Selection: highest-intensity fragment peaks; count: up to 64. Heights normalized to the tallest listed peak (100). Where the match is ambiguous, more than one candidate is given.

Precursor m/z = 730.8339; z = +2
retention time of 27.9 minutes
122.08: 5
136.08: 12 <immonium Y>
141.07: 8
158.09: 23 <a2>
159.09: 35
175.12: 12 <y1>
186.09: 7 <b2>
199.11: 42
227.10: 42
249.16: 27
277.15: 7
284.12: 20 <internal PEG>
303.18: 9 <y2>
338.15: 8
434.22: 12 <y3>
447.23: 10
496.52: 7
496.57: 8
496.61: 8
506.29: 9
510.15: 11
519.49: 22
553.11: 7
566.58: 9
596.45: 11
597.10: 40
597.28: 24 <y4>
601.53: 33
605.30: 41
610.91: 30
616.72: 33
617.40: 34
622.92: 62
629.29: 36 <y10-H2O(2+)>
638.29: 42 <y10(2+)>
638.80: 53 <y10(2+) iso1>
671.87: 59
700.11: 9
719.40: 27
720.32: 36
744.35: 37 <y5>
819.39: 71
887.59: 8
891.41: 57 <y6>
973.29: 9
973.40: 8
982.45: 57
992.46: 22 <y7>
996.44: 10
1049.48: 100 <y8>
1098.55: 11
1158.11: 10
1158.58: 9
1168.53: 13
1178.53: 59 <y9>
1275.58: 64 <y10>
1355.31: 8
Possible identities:
1) NAPEGTFFYMQR | 99%
Modifications: none
Calculated monoisotopic mass: 1459.6554 Da
Precursor error: -1.5 ppm
Explained intensity: 40%
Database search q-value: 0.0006
Protein: Dynein heavy chain (SS50377_13758, V6LR57)
Residues whose order the peaks leave open: N1-A2

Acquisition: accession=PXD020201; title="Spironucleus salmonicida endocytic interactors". Species: Spironucleus salmonicida. Recorded for this sample: extract: native anti-HA co-immunoprecipitation eluate. Protease: trypsin. Instrument | Orbitrap Fusion Lumos.